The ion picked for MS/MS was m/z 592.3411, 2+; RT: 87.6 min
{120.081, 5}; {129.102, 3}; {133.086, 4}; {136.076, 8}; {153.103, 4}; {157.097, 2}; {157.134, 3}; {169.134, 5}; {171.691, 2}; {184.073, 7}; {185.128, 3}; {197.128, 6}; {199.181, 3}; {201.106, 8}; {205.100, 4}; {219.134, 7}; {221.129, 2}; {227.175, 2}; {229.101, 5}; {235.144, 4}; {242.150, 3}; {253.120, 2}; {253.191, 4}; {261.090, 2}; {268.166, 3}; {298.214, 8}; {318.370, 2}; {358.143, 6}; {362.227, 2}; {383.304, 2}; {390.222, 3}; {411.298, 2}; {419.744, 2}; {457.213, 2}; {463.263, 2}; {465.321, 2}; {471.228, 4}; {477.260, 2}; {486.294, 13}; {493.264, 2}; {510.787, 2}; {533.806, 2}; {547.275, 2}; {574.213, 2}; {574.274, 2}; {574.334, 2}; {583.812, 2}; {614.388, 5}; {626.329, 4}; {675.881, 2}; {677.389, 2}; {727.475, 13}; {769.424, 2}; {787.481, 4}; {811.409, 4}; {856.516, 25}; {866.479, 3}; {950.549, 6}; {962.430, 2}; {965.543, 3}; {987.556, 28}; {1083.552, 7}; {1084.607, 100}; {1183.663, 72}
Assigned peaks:
y2 219.134
y5 486.294
y6 614.388
y7 727.475
y8 856.516
y9 987.556
y10 1084.607
b2 197.128
b4 457.213
b9 965.543
y10-H2O++ 533.806
a2 169.134
int. PM-CO 201.106
int. PM 229.101
int. ME 261.090
int. PGI 268.166
int. PME 358.143
int. PMEI 471.228
Possible sequences:
#1 VPMEIKPGISL (0.99)
Theoretical neutral mass: 1182.6682 Da
Bonds covered: 7 of 10
Protein match: Integrator complex subunit 9 (INTS9, Q9NV88)
Location: 527-537
Taxon: Homo sapiens

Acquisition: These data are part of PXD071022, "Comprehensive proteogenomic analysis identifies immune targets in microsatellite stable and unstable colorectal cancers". Source species: Homo sapiens. Experimental condition: material: primary tumor tissue (colon); clinical group: colorectal adenocarcinoma; extract: HLA class I peptides (W6/32 immunoprecipitation). Keep in mind that nobody digested this sample with a protease before measuring it. Instrument | Orbitrap Ascend.